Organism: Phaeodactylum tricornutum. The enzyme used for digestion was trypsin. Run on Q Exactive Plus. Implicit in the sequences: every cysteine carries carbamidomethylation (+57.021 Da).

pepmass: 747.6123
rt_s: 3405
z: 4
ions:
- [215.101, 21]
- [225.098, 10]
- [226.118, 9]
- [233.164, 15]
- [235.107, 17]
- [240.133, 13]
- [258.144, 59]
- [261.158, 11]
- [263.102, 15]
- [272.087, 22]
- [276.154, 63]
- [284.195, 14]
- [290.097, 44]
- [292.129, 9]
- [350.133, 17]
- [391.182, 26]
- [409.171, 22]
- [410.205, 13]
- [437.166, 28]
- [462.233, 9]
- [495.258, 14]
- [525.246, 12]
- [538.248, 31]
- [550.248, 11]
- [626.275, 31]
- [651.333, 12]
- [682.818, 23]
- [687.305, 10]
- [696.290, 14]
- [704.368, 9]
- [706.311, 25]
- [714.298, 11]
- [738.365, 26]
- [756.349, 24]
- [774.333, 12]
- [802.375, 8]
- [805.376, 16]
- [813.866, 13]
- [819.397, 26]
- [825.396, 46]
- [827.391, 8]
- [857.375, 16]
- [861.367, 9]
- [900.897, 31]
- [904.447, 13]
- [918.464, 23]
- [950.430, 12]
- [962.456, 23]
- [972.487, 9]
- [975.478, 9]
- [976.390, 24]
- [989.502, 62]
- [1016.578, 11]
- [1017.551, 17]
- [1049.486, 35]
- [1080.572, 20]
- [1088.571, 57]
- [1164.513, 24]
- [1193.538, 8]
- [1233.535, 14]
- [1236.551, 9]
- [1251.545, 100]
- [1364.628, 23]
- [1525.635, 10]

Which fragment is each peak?
- internal-DV, 215.101
- internal-SH, 225.098
- internal-FI-28, 233.164
- internal-DF-28, 235.107
- y2-18, 258.144
- internal-FI, 261.158
- internal-DF, 263.102
- internal-SSD-18, 272.087
- y2, 276.154
- b3, 284.195
- internal-SSD, 290.097
- internal-YQ, 292.129
- internal-SDF, 350.133
- y3, 391.182
- internal-SSDF, 437.166
- internal-LGYQ, 462.233
- b9^2, 495.258
- y9^2, 525.246
- y4, 538.248
- y11^2, 626.275
- y5, 651.333
- y12^2, 682.818
- y6, 738.365
- y13^2, 756.349
- y14^2, 813.866
- y7, 825.396
- y15^2, 857.375
- y16^2, 900.897
- y17^2, 950.430
- y8, 962.456
- b9, 989.502
- y9, 1049.486
- b10, 1088.571
- y10, 1164.513
- y11-18, 1233.535
- y11, 1251.545
- y12, 1364.628

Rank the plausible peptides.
{"GILGYQNKDVVSSDFISDSHSSIFDEK": 0.99}

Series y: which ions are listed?
y2, y3, y4, y5, y6, y7, y8, y9, y10, y11, y12, y13, y14, y15, y16 and y17.

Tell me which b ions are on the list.
b3, b9 and b10.

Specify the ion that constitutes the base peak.
The ion at m/z 1251.545 is y11, corresponding to the last 11 residues (SDSHSSIFDEK), charge 1+.